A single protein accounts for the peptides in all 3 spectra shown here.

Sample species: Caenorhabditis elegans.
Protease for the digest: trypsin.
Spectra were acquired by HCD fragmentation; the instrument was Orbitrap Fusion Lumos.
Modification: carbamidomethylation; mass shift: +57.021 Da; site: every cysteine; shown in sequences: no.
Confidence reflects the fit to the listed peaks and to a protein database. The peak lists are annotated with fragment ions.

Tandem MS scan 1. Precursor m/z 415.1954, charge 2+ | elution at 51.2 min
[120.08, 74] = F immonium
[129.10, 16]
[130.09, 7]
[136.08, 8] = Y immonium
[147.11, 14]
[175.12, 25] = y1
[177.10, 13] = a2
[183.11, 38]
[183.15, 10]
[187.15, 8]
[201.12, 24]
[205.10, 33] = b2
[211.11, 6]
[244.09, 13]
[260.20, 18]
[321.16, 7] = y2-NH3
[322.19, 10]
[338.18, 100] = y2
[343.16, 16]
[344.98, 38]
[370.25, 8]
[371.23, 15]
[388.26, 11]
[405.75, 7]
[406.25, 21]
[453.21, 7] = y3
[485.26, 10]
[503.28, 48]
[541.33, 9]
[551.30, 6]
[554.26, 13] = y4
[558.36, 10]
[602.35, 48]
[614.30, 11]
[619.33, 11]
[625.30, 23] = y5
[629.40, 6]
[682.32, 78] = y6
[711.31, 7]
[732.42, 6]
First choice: FGATDYR
Reliability: 0.99

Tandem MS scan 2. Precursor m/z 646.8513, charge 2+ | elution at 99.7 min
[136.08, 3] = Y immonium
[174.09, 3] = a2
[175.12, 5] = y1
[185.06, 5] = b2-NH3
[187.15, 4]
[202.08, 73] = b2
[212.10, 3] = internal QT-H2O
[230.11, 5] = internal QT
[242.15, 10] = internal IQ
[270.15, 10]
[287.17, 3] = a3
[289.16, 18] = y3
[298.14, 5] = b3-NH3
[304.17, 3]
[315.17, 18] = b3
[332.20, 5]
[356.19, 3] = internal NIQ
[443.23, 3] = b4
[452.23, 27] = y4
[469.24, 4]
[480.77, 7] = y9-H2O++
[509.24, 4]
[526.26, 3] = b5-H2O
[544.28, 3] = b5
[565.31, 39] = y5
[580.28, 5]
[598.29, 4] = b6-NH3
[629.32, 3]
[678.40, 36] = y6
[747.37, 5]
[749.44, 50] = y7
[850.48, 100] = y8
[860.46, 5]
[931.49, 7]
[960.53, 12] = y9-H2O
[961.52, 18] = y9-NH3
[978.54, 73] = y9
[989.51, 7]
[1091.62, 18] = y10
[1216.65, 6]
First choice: SNIQTAILYGGR
Reliability: 0.99

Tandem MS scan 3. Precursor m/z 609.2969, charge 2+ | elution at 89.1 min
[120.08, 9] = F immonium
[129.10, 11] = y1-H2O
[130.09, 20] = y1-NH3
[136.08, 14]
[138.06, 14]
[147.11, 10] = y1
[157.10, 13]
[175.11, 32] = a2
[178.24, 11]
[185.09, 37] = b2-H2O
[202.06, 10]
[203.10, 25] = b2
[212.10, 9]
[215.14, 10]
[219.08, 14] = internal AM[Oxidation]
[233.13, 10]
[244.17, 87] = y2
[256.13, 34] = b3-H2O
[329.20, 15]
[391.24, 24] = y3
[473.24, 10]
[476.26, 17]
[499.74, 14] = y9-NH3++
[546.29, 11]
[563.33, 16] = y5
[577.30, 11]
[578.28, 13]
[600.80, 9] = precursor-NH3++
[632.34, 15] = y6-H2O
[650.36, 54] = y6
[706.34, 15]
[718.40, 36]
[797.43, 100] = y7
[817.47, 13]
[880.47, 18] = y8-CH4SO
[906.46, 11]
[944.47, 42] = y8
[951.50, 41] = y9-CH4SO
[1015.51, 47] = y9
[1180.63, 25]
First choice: TTAM[Oxidation]FSATFPK
Reliability: 0.99

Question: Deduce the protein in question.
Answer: RNA helicase (vbh-1, Q65XX1).

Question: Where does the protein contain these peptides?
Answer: SNIQTAILYGGR (249-260), TTAMFSATFPK (333-343), FGATDYR (548-554).

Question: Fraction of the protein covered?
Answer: Residue count: 30 covered of 660 total (5%).